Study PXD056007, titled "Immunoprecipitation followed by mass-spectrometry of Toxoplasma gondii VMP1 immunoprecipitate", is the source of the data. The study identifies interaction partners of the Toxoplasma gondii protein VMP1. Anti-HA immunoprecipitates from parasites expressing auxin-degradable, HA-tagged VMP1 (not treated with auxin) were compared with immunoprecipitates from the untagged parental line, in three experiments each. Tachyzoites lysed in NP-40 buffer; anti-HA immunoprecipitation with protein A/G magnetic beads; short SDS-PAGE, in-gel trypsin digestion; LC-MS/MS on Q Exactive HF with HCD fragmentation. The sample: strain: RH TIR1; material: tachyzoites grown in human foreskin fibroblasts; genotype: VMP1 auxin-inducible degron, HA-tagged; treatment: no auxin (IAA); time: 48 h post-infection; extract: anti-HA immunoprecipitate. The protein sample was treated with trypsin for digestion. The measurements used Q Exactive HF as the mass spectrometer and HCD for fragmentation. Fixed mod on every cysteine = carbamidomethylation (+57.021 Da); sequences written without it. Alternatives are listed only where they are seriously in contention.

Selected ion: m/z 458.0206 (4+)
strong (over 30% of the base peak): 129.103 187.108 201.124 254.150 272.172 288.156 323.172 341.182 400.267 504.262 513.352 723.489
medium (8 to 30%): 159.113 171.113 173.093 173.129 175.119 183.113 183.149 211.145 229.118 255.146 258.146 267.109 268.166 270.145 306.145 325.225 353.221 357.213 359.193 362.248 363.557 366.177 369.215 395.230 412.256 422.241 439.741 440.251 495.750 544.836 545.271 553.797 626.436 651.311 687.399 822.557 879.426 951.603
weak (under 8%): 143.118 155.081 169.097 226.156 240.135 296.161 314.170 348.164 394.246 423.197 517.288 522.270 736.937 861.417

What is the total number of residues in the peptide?
16 amino acid residues.

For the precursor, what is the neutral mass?
1828.053 Da. Working: subtract the proton mass 1.00728 from the m/z, then multiply by 4.

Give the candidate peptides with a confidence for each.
{"KVEVEGVHEVPIIKPR": "99%"}

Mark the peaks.
y1 at 175.119, b2-17 at 211.145, y2-17 at 255.146, y2 at 272.172, internal VHE-18 at 348.164, b3 at 357.213, y6^2 at 362.248, y9^3 at 363.557, internal VHE at 366.177, y3 at 400.267, internal EGVH at 423.197, b8^2 at 439.741, b9-17^2 at 495.750, b9^2 at 504.262, y4 at 513.352, y9^2 at 544.836, b10^2 at 553.797, y5 at 626.436, y12^2 at 687.399, y6 at 723.489, y13^2 at 736.937, y7 at 822.557, y8 at 951.603

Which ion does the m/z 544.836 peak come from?
At m/z 544.836 the ion is y9^2, which denotes the last 9 residues (HEVPIIKPR), charge 2+.

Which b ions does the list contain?
b3, b8, b9 and b10.